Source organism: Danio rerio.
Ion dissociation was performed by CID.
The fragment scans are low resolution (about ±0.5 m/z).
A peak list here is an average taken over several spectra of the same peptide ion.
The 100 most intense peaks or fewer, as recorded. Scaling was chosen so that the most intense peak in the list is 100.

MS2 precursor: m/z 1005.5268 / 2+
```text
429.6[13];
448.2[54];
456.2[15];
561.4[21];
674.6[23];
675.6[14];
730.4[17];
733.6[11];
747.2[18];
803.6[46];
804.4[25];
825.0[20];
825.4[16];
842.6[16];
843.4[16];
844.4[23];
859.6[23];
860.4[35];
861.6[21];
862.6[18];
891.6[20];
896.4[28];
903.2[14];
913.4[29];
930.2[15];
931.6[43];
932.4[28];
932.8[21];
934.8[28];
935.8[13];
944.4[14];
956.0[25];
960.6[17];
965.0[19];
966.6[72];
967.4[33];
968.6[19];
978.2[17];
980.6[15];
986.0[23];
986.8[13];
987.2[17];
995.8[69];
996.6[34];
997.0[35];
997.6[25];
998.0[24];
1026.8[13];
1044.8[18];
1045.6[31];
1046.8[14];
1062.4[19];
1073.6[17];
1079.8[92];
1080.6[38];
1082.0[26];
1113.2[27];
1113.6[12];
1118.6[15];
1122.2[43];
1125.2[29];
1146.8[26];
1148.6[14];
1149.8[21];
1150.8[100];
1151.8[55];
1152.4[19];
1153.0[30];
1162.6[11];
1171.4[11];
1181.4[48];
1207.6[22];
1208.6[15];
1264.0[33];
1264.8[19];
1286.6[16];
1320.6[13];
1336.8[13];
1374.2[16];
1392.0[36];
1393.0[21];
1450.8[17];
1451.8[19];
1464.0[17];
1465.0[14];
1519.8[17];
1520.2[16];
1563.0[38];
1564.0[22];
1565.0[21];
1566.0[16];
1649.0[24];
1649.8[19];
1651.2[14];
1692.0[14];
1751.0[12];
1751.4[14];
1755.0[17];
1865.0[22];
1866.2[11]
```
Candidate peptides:
* M(+15.99)ITEGAQLALYEILEATK, probability 99%
Molecular formula: C89H148N20O30S; Calculated mass: 2009.0391 Da; Backbone bonds with an ion: 12 of 17; Order not fixed by the main ion series: M1-T3, G5-A6, A16-K18
Peak annotations: 448.2 = y4; 561.4 = y5; 674.6 = y6; 730.4 = b7-NH3; 803.6 = y7; 804.4 = y7 isotope; 842.6 = b8-H2O; 860.4 = b8; 861.6 = b8 isotope; 931.6 = b9; 932.4 = b9 isotope; 966.6 = y8; 967.4 = y8 isotope; 1026.8 = b10-H2O; 1044.8 = b10; 1079.8 = y9; 1150.8 = y10; 1151.8 = y10 isotope; 1207.6 = b11; 1208.6 = b11 isotope; 1264.0 = y11; 1264.8 = y11 isotope; 1336.8 = b12; 1392.0 = y12; 1393.0 = y12 isotope; 1519.8 = y14; 1563.0 = b14; 1564.0 = b14 isotope; 1649.0 = y15; 1649.8 = y15 isotope; 1692.0 = b15